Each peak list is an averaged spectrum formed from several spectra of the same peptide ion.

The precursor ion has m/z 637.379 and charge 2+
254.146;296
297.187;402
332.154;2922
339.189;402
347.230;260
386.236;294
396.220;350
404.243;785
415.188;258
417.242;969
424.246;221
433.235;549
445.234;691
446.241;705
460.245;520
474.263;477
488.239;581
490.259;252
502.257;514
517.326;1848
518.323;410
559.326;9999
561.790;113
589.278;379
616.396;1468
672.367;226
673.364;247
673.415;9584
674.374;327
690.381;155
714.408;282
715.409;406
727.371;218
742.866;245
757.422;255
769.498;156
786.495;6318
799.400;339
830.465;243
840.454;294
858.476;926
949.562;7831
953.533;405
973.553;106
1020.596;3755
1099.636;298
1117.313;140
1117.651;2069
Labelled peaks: 254.146 (b3+), 332.154 (internal PAY), 347.230 (y3+), 386.236 (y4-H2O+), 404.243 (y4+), 433.235 (internal YIGV), 445.234 (internal PAYI), 460.245 (a5+), 488.239 (b5+), 502.257 (internal PAYIG), 517.326 (y5+), 518.323 (y5+ isotope), 559.326 (y11++), 616.396 (y6+), 673.415 (y7+), 757.422 (b8+), 786.495 (y8+), 949.562 (y9+), 1020.596 (y10+), 1099.636 (y11-H2O+), 1117.651 (y11+)
Match: GVPAYIGVLGSIK
Reliability: 0.99
Alternatives: none found
Modifications: none
Explained intensity: 85%
Backbone bonds with an ion: 9 of 12
Stretches of unproven order: G1-V2, S11-K13

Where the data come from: The sample was obtained from Zea mays. Fragmentation | CID.